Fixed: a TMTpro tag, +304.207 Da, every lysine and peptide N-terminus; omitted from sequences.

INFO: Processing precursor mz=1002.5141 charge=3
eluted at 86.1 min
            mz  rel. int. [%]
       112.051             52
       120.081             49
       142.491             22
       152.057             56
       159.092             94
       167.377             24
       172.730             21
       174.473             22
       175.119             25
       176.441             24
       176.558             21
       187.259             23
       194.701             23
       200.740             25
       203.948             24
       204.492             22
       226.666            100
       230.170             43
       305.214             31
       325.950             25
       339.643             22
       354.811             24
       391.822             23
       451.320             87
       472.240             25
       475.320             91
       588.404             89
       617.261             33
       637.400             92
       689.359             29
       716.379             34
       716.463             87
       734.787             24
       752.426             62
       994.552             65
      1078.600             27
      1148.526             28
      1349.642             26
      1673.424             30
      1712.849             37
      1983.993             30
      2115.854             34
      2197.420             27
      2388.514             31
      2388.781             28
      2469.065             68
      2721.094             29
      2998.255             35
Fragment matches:
159.09  immonium W
305.21  tag ion
451.32  y_1
475.32  b_2
588.40  b_3
637.40  y_2
716.46  b_4
752.43  y_3
994.55  b_6
Possible identities:
* GILQYDM(+15.99)WNVTPTDLWDWK | 90%
Modifications: oxidation on M7
Explained intensity: 36%
Taxon: Homo sapiens
Observed mass: 3004.520 Da
Residues whose order the peaks leave open: G1-I2, Y5-D6, M7-W16

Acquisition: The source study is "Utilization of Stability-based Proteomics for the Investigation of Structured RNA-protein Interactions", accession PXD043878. Sample: Homo sapiens. Sample conditions: strain: LNCaP; material: nuclear lysate. For digestion, trypsin was used. Peptides were fragmented with HCD and the spectra were recorded on Orbitrap Exploris 480.